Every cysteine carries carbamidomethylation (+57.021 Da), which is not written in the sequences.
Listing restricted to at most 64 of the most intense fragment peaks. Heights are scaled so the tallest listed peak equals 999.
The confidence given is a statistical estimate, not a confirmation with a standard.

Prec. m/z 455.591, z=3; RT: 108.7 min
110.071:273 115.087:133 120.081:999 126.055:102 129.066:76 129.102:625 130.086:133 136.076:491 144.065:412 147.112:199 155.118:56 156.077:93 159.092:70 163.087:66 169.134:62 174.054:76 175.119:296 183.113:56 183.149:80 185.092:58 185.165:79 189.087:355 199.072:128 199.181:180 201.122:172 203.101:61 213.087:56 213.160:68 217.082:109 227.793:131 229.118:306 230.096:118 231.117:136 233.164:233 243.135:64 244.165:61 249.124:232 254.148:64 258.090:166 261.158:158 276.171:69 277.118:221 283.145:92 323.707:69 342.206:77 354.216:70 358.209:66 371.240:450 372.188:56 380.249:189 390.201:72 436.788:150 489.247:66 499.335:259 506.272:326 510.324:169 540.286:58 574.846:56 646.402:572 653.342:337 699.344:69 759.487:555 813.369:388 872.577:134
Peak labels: 120.081 (immonium F) | 646.402 (y5) | 759.487 (y6) | 371.240 (y3) | 189.087 (a2) | 175.119 (y1) | 499.335 (y4) | 380.249 (y6²⁺) | 510.324 (y8²⁺) | 436.788 (y7²⁺) | 872.577 (y7) | 199.072 (b2-H2O) | 217.082 (b2) | 390.201 (EFI internal) | 354.216 (y3-NH3) | 323.707 (y5²⁺) | 574.846 (y9²⁺)
Peptide call: DTEFILFKPVR [confident]
Modified residues: none
Theoretical neutral mass: 1363.7500 Da
Matched intensity: 39%
Source protein: Conserved oligomeric Golgi complex subunit 3 (Cog3, Q8CI04)

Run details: Sample species: Mus musculus. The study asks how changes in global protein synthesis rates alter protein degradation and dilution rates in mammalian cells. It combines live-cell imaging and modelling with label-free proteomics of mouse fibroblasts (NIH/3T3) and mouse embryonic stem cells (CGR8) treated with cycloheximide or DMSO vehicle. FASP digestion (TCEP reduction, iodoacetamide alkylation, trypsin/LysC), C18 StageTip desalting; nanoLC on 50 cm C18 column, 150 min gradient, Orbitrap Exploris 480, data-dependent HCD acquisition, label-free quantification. Protease for the digest: trypsin. The peptide ions were fragmented by HCD; the mass spectrometer was Orbitrap Exploris 480.